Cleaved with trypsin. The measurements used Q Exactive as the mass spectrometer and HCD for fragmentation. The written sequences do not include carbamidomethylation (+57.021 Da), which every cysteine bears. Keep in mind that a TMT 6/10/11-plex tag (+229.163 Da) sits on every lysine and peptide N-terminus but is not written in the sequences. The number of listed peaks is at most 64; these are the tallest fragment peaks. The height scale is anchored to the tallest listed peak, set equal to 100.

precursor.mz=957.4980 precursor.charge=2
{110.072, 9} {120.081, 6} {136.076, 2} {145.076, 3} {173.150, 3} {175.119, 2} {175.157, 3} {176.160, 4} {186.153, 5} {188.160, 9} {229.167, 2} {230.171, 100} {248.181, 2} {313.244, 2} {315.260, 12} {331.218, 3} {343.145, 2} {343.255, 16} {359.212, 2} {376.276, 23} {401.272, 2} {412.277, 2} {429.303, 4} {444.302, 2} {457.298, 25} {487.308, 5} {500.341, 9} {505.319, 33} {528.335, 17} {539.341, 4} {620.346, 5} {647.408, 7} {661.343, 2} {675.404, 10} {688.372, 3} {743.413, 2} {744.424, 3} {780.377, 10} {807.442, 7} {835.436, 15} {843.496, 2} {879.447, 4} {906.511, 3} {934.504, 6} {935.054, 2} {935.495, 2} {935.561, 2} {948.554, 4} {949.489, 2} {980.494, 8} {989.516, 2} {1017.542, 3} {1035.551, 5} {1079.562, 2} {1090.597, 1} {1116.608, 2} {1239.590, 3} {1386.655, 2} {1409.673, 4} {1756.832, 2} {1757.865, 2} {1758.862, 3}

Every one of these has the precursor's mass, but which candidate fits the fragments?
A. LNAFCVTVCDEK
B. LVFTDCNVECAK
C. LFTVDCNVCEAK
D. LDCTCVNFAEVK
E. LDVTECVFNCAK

A, sequence LNAFCVTVCDEK. b and y ions matched in the spectrum: 17 for A, 3 for B, 3 for C, 3 for D and 2 for E.

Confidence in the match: firm, 99%
Annotated peaks: 376.276 y1+, 505.319 y2+, 620.346 y3+, 780.377 y4+, 879.447 y5+, 980.494 y6+, 1079.562 y7+, 1239.590 y8+, 1386.655 y9+, 343.255 b1+, 457.298 b2+, 528.335 b3+, 675.404 b4+, 835.436 b5+, 934.504 b6+, 1035.551 b7+, 1409.673 b10+, 487.308 y2-H2O+, 1017.542 b7-H2O+, 1116.608 b8-H2O+, 315.260 a1+, 429.303 a2+, 500.341 a3+, 647.408 a4+, 807.442 a5+, 906.511 a6+, 120.081 immonium F, 230.171 tag ion